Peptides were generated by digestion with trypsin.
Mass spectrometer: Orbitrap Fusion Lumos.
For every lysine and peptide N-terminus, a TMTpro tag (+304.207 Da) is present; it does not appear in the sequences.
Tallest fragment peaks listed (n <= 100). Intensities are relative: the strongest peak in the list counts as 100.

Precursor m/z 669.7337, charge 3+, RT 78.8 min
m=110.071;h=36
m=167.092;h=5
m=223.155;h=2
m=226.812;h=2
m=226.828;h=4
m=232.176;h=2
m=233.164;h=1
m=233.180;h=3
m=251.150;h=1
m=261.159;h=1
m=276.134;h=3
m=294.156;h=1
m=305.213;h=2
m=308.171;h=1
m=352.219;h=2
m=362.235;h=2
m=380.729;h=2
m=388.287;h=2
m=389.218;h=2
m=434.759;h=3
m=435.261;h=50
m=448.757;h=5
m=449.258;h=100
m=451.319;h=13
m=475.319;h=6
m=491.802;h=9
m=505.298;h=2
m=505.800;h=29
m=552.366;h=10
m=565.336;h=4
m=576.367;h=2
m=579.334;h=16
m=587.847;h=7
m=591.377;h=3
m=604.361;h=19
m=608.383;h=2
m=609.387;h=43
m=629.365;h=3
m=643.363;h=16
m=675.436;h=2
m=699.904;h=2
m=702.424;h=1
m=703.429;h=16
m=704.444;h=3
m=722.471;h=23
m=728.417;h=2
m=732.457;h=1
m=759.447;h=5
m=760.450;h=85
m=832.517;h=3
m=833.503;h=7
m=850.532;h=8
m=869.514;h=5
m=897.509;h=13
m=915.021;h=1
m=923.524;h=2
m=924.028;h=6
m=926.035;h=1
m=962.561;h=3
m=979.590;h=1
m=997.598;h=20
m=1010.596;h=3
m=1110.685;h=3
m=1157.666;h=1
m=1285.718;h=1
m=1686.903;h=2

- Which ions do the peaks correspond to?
  imm H 110.071
int. HI-CO 223.155
int. IF-CO 233.164
int. HI 251.150
int. IF 261.159
int. FQ 276.134
int. VGH 294.156
tag ion 305.213
int. GHI 308.171
b1 362.235
int. IFQ 389.218
b6²⁺ 449.258
y1 451.319
b2 475.319
b7²⁺ 505.800
y2 552.366
a3 576.367
b8²⁺ 579.334
y3-H2O 591.377
b3 604.361
y3 609.387
b9²⁺ 643.363
a4 675.436
b10²⁺ 699.904
y10²⁺ 702.424
b4 703.429
y4 722.471
b11²⁺ 728.417
a5 732.457
b5 760.450
y5-H2O 832.517
y5-NH3 833.503
y5 850.532
a6 869.514
b6 897.509
y6-H2O 979.590
y6 997.598
b7 1010.596
y7 1110.685
b8 1157.666
b9 1285.718

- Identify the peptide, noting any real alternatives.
  1) GIEVGHIFQLGTK: 99%